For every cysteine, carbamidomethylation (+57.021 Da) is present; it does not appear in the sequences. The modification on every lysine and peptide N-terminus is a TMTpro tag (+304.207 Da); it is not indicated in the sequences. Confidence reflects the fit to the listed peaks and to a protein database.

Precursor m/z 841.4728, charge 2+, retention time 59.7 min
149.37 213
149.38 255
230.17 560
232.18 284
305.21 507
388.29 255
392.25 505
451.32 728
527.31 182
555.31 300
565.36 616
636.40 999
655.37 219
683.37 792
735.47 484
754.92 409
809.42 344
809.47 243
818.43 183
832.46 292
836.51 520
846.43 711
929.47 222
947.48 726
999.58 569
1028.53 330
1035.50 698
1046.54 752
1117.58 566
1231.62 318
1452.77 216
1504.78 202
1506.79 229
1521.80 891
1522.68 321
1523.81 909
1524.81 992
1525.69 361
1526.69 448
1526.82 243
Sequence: SYQYTVANK (very high)
Modifications: only the fixed ones; Molecular formula: C64[13C]14H122N14[15N]4O22; Monoisotopic mass: 1680.9332 Da; Precursor error: -1.3 ppm; Cleavages seen: 8 of 8; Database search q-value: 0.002; Protein: Endoplasmic reticulum-Golgi intermediate compartment protein 1 (ERGIC1, Q969X5); Precursor neutral mass: 1680.931 Da; Cleavage: one end was not made by the enzyme
Assigned peaks: 305.21 is intact tag, 392.25 is b1, 451.32 is y1, 527.31 is a2, 555.31 is b2, 565.36 is y2, 636.40 is y3, 655.37 is a3, 683.37 is b3, 735.47 is y4, 818.43 is a4, 832.46 is precursor-H2O 2+, 836.51 is y5, 846.43 is b4, 929.47 is b5-H2O, 947.48 is b5, 999.58 is y6, 1028.53 is b6-H2O, 1046.54 is b6, 1117.58 is b7, 1231.62 is b8

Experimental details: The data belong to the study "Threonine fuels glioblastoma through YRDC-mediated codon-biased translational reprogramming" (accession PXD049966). The sample under study is from Homo sapiens. Recorded for this sample: strain: GSC456; material: glioblastoma stem cells; health: glioblastoma; fraction: 04. Digestion enzyme: trypsin. Instrument = Orbitrap Fusion Lumos; fragmentation = HCD.